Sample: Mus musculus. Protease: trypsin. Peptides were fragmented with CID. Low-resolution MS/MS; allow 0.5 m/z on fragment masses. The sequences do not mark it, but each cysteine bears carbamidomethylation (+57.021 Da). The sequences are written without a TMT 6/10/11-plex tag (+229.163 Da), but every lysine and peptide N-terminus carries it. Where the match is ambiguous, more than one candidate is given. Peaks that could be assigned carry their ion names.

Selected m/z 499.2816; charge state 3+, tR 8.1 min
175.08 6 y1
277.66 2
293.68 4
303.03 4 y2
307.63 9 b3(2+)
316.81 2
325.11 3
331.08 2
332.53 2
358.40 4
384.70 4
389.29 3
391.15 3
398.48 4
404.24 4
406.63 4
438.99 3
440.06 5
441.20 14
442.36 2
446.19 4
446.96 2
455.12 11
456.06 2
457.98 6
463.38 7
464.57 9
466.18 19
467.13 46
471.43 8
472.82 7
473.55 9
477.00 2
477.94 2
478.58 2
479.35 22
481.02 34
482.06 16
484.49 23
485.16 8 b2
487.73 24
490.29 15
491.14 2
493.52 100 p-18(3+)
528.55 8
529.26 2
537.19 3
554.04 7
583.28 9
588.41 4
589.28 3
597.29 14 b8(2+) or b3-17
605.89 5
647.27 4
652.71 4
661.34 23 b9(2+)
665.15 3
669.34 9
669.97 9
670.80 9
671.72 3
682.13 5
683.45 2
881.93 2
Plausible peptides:
* RVETVQNHQR	very strong
PTMs: only the fixed ones
Molecular formula: C59[13C]4H107N22[15N]O19
Theoretical neutral mass: 1494.8218 Da
Mass error: +0.8 ppm
Backbone bonds with an ion: 4 of 9
Protein match: Intraflagellar transport protein 81 homolog (Ift81, O35594)
Organism: Mus musculus
Neutral mass: 1494.823 Da
Residues the ladder does not order: R1-V2, T4-H8